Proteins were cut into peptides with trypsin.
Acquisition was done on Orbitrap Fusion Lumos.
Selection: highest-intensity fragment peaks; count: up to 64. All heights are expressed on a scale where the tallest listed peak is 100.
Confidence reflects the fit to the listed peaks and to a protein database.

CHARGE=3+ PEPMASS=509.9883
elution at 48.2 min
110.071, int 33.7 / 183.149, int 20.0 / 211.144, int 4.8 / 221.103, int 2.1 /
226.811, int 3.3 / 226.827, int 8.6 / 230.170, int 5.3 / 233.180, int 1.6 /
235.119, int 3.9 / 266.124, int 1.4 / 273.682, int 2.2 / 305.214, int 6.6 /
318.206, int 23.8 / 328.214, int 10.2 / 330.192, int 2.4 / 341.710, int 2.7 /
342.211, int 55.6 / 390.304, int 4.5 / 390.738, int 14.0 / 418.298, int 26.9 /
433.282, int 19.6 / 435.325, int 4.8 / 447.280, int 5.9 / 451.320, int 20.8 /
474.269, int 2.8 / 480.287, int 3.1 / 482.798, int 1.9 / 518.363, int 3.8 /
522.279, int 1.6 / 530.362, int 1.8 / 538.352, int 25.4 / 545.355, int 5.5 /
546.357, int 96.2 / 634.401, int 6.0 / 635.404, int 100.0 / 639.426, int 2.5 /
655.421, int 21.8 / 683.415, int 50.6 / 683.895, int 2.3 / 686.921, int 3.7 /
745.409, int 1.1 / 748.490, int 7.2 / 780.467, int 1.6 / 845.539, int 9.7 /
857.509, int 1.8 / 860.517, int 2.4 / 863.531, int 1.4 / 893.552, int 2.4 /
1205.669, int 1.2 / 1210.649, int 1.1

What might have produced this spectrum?
[+304.2071]-IQHPLPSK[+304.2071] (99%)

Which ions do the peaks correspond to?
451.320	y1
538.352	y2
635.404	y3
318.206	y3^2
748.490	y4
845.539	y5
418.298	b1
546.357	b2
683.415	b3
342.211	b3^2
780.467	b4
390.738	b4^2
893.552	b5
447.280	b5^2
482.798	y6-H2O^2
390.304	a1
518.363	a2
655.421	a3
183.149	int. PL-CO
211.144	int. PL
235.119	int. HP
266.124	int. QH
110.071	imm. H
305.214	whole tag